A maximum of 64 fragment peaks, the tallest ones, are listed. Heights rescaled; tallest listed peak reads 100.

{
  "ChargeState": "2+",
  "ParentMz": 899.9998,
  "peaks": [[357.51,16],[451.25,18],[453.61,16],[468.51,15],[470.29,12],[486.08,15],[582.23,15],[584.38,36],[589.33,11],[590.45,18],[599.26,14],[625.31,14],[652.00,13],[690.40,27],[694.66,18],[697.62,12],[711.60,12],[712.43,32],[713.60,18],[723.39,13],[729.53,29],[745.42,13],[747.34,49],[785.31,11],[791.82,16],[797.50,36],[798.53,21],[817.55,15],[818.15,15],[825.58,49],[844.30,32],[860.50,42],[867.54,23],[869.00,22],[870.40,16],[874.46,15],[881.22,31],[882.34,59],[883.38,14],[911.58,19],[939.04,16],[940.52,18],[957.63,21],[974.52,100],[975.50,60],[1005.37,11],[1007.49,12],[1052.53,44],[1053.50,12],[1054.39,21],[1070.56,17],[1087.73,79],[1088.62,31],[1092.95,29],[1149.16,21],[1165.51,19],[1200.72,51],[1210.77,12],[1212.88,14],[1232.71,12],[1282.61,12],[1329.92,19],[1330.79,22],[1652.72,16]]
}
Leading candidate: IQDIEIINLGTGGNTLK
Estimated probability: 99%
Theoretical neutral mass: 1797.9836 Da
Matched intensity: 47%
Bonds covered: 8 of 16
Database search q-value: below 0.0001
Neutral mass: 1797.985 Da
Peak labels: [(470.29, "b4"), (582.23, "b5-NH3"), (589.33, "y6"), (599.26, "b5"), (690.40, "y7"), (712.43, "b6"), (713.60, "b6 iso1"), (747.34, "y8"), (797.50, "a7"), (825.58, "b7"), (860.50, "y9"), (911.58, "a8"), (974.52, "y10"), (975.50, "y10 iso1"), (1052.53, "b9"), (1053.50, "b9 iso1"), (1070.56, "y11-NH3"), (1087.73, "y11"), (1088.62, "y11 iso1"), (1200.72, "y12"), (1210.77, "b11")]

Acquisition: The study's record names Bathymodiolus thermophilus and Bathymodiolus azoricus. Experimental condition: material: gill tissue. enzyme=trypsin. Fragment m/z values are accurate only to about 0.5.